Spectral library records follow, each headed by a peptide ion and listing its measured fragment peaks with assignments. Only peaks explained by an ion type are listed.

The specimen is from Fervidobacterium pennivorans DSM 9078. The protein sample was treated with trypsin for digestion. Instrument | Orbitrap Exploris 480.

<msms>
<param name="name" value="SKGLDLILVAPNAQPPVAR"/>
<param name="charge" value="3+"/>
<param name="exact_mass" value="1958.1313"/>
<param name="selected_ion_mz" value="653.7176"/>
<mz>175.12 184.11 186.12 212.10 213.16 221.64 270.17 283.14 354.18 364.22 399.22 411.20 420.76 442.28 466.75 475.26 501.27 510.78 522.30 539.33 614.35 650.36 667.39 727.43 738.42 840.52 852.47 932.49 939.58 949.52 1010.62 1020.56</mz>
<rel>7 3 3 24 4 3 18 22 4 3 4 12 4 15 4 20 3 3 7 100 9 4 18 32 18 32 13 8 17 53 18 12</rel>
<ann>"y1" "int(PN-CO)" "int(KG)" "int(PN)" "int(LV)" "y4 2+" "y5 2+" "int(APN)" "int(APNA)" "b7 2+" "int(GLDL)" "int(PNAQ)" "b8 2+" "y4" "y9-NH3 2+" "y9 2+" "b5" "y10 2+" "y5-NH3" "y5" "b6" "y6-NH3" "y6" "b7" "y7" "b8" "y8" "y9-NH3" "b9" "y9" "b10" "y10"</ann>
</msms>
Confidence: very high

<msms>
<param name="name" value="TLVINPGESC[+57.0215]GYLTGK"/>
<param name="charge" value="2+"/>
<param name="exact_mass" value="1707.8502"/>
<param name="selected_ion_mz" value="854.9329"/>
<mz>129.10 133.04 136.08 185.17 187.14 204.13 213.16 215.14 228.13 284.12 305.18 314.21 327.20 418.26 427.29 584.77 638.35 798.37 885.41 1014.46 1071.46 1150.53 1168.53 1265.55 1282.58 1395.66</mz>
<rel>7 8 8 11 41 9 10 100 5 4 8 51 4 6 5 24 9 7 13 6 12 4 83 5 22 11</rel>
<ann>"y1-H2O" "imm(C(cam))" "imm(Y)" "int(LV-CO)" "a2" "y2" "int(LV)" "b2" "int(IN)" "int(PGE)" "y3" "b3" "int(VIN)" "y4" "b4" "y11 2+" "y6" "y7" "y8" "y9" "y10" "y11-H2O" "y11" "y12-NH3" "y12" "y13"</ann>
</msms>
Confidence: very high

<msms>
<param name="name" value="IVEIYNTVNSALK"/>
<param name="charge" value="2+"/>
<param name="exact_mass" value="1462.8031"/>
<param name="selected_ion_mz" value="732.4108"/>
<mz>129.10 130.09 136.08 147.11 185.17 201.12 213.16 215.14 229.12 243.13 260.20 272.16 273.12 278.11 314.21 331.24 342.20 379.16 406.20 418.27 427.29 455.29 505.27 532.31 631.38 829.45 846.47 992.51 1009.53 1105.59 1122.62 1233.64 1234.64 1251.66 1350.73</mz>
<rel>35 10 41 18 100 8 80 22 18 10 8 3 4 6 4 4 62 3 3 9 3 4 5 20 12 8 36 11 65 4 24 5 9 40 4</rel>
<ann>"y1-H2O" "y1-NH3" "imm(Y)" "y1" "a2" "int(TV)" "b2" "int(EI-CO)" "int(VE)" "int(EI)" "y2" "int(SAL)" "int(NSA)" "int(YN)" "a3" "y3" "b3" "int(YNT)" "int(EIY)" "y4" "a4" "b4" "y9 2+" "y5" "y6" "y8-NH3" "y8" "y9-NH3" "y9" "y10-NH3" "y10" "y11-H2O" "y11-NH3" "y11" "y12"</ann>
</msms>
Confidence: very high

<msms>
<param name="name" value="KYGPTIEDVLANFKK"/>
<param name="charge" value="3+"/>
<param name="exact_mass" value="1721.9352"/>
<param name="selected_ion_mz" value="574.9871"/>
<mz>120.08 129.10 130.09 136.08 147.11 536.32 607.36 720.44 904.44 934.54 1003.52</mz>
<rel>34 100 19 34 36 8 27 26 26 13 12</rel>
<ann>"imm(F)" "y1-H2O" "y1-NH3" "imm(Y)" "y1" "y4" "y5" "y6" "b8" "y8" "b9"</ann>
</msms>
Confidence: very high